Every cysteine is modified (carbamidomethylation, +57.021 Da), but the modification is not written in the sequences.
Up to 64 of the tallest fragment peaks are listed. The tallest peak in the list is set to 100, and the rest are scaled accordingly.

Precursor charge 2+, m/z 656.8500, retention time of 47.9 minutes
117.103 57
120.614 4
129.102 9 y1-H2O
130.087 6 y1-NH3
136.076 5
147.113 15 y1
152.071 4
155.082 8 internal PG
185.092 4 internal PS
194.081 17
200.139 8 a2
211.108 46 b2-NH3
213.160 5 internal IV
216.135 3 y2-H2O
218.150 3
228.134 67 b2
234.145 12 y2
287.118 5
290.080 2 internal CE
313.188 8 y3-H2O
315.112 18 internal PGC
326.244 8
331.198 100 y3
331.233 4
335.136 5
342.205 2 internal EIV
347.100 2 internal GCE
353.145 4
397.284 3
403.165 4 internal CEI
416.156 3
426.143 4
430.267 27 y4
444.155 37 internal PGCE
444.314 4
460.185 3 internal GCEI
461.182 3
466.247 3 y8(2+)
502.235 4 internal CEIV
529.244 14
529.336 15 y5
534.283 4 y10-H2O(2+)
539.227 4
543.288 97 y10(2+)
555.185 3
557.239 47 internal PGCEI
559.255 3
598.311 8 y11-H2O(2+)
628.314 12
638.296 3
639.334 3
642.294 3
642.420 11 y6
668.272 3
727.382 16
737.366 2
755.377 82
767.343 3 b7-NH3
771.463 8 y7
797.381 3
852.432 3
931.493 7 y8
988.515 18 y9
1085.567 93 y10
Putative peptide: VQPGCEIVVPSK
Match probability: 99%
Monoisotopic mass: 1311.6857 Da
Precursor mass error: -0.2 ppm
Share of listed intensity explained: 71%
Protein's organism: Segatella baroniae
Neutral mass: 1311.685 Da
Order not fixed by the main ion series: V1-Q2

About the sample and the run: The sample was taken from Segatella baroniae B14. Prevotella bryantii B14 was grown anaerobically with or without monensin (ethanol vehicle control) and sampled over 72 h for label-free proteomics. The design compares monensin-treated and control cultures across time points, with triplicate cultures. Sample conditions: strain: B14; material: cells; medium: M2-B. Proteins were digested with trypsin. MS/MS on Q Exactive HF, fragmentation by HCD.